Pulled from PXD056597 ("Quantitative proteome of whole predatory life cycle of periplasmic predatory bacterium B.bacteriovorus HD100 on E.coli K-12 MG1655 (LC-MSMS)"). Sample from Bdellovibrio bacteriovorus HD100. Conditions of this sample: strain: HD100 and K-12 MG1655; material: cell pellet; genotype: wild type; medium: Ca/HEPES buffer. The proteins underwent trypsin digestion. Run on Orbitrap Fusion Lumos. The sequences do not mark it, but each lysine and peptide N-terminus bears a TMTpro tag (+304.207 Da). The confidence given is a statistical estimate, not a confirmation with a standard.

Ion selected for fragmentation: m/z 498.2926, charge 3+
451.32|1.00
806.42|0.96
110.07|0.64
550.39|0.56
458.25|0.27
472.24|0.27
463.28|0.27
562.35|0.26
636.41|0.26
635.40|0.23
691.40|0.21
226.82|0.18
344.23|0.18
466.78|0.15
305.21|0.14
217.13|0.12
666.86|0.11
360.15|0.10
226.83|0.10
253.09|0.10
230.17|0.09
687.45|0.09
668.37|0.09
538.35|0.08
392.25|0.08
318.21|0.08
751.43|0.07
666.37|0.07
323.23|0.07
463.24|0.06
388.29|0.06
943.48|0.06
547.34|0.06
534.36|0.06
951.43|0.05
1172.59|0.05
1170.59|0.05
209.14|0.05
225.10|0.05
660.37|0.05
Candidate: SAVEDHVK
Match confidence: confident
Molecular formula: C53[13C]14H111N13[15N]4O20; Theoretical neutral mass: 1491.8542 Da; Precursor mass error: +1.2 ppm; Backbone bonds with an ion: 7 of 7; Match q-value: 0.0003; Neutral mass: 1491.856 Da
Explained peaks: y1 (451.32), y2 (550.39), y3 (687.45), y3^2 (344.23), b1 (392.25), b2 (463.28), b3 (562.35), b4 (691.40), b5 (806.42), b6 (943.48), b6^2 (472.24), b6-H2O^2 (463.24), a3 (534.36), internal DH-CO (225.10), internal DH (253.09), H immonium (110.07), whole tag (305.21)